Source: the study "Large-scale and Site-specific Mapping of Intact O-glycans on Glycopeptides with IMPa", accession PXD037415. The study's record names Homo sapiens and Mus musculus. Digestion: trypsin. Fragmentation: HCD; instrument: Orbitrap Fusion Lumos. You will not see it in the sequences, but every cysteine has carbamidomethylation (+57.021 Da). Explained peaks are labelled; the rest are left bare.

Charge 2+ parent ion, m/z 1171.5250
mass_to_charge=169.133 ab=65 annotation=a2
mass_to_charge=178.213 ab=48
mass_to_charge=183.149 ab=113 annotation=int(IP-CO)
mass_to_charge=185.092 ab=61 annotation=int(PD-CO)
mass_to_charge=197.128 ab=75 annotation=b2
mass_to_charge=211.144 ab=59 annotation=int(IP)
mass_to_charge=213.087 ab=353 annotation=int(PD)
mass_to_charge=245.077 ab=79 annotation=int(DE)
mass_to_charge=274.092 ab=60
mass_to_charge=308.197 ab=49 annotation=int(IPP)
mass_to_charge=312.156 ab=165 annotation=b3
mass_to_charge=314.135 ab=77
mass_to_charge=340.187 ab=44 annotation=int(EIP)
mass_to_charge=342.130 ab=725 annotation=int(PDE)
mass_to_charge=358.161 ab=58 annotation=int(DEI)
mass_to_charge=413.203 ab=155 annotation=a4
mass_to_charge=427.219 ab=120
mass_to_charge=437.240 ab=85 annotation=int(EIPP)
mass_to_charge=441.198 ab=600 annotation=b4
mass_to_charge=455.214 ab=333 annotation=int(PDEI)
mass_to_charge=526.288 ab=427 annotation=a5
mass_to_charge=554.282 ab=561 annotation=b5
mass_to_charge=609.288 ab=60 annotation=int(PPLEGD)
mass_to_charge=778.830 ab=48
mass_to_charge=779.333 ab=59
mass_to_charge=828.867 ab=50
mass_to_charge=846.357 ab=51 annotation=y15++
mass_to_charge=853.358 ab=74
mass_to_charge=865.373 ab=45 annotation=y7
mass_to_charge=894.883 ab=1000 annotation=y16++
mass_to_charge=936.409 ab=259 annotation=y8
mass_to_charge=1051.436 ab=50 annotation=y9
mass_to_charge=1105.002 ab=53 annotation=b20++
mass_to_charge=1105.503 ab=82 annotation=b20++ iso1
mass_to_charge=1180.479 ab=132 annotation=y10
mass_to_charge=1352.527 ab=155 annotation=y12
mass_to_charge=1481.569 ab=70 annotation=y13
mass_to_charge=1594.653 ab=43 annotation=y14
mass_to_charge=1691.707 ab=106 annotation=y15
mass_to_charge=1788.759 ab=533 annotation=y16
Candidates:
  VPDEIPPLEGDEDASRMEEVD [0.99]
Formula: C97H152N24O41S; Precursor error: +3.7 ppm; Cleavages seen: 13 of 20; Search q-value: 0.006; Peptide ends: one end was not made by the enzyme